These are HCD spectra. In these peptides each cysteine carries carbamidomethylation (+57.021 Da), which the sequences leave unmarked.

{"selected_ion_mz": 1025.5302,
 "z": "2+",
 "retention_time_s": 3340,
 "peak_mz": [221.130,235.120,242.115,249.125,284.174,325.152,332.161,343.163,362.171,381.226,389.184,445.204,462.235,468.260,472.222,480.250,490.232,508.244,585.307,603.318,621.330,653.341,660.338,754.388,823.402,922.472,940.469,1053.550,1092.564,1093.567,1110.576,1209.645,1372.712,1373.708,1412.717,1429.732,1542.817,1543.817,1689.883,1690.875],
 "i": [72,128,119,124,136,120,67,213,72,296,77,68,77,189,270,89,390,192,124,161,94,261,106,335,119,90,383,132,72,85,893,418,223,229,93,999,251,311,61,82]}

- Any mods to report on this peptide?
  No, none.

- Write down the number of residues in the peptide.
  It contains 19 residues.

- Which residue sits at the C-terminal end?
  Lysine, K.

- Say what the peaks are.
  y13 (1429.732), y11 (1209.645), b5-H2O (490.232), y7 (754.388), y14 isotope (1543.817), y3 (381.226), y6 (653.341), y14 (1542.817), y12 isotope (1373.708), y12 (1372.712), b4-H2O (343.163), b5 (508.244), y4 (468.260), b6-H2O (603.318), y2 (284.174), y9 (1053.550), int. PH (235.120), int. TF (249.125), b8-H2O (823.402), b3-H2O (242.115), b7-H2O (660.338), b6 (621.330), y13-NH3 (1412.717), b9-H2O (922.472), a5 (480.250), y15 isotope (1690.875), int. TF-CO (221.130), y15 (1689.883)

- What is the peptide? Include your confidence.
  * TGTTFIGYVGLWTGQSPHK	almost certain, 99%